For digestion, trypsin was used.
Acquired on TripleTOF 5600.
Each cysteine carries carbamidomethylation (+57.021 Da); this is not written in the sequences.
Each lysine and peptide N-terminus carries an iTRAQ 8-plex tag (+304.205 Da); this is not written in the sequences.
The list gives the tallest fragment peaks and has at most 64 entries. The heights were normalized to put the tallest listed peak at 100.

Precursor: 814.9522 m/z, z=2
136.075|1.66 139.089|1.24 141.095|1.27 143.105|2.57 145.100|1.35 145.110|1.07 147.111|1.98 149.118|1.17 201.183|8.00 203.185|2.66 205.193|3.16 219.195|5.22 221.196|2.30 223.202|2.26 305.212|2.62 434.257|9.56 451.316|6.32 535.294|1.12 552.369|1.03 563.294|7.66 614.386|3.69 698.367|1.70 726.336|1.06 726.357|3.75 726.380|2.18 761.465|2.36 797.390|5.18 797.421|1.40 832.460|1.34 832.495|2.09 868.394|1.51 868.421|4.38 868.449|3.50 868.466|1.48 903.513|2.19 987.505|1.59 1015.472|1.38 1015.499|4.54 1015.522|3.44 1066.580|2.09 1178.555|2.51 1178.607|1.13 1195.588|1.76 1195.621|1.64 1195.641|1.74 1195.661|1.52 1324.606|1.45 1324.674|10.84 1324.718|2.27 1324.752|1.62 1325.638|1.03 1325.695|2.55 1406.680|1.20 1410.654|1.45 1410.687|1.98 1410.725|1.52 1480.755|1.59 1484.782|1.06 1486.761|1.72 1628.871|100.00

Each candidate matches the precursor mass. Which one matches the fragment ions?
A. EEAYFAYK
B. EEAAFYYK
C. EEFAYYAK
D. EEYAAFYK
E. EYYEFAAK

Option D. Counting the matched b and y ions gives 10 for A, 8 for B, 6 for C, 13 for D and 4 for E.

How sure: 99%
Assignments:
| m/z | ion |
|---|---|
| 136.075 | immonium Y |
| 305.212 | cleaved tag |
| 434.257 | b1 |
| 451.316 | y1 |
| 535.294 | a2 |
| 563.294 | b2 |
| 614.386 | y2 |
| 698.367 | a3 |
| 726.357 | b3 |
| 797.390 | b4 |
| 832.495 | y4 |
| 868.449 | b5 |
| 903.513 | y5 |
| 987.505 | a6 |
| 1015.499 | b6 |
| 1066.580 | y6 |
| 1178.555 | b7 |
| 1178.607 | y7-NH3 |
| 1195.621 | y7 |
| 1628.871 | precursor |